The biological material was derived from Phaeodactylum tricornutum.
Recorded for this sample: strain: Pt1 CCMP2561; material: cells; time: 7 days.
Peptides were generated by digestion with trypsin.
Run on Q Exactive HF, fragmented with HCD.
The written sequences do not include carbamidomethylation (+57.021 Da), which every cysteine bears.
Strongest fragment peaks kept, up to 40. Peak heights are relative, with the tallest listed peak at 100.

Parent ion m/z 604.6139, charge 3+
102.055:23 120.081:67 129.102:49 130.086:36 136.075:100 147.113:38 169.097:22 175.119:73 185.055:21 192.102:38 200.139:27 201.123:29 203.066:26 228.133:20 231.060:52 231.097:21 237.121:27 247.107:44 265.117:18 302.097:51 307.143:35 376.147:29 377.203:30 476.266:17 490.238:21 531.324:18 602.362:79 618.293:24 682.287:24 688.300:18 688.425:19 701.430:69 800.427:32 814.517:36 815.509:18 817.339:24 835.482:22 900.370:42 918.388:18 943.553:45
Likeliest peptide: [Gln->pyro-Glu]-QVPHGADETLVDLM[Oxidation]CK, very likely, 90%
PTMs: cyclisation to pyroglutamate on the N-terminus and oxidation on M14 | Elemental formula: C76H122N20O27S2 | Theoretical neutral mass: 1810.8230 Da | Error: -1.7 ppm | Share of listed intensity explained: 22% | Protein match: sulfate adenylyltransferase (PHATRDRAFT_42282, B7GA44) | Position in protein: 4-19 | Taxon: Phaeodactylum tricornutum | Precursor neutral mass: 1810.820 Da
Fragment matches: immonium E at 102.055 | y1-H2O at 129.102 | y1-NH3 at 130.086 | y1 at 147.113 | y2 at 307.143 | y5 at 682.287 | b7 at 688.300 | b8 at 817.339 | b9-H2O at 900.370 | b9 at 918.388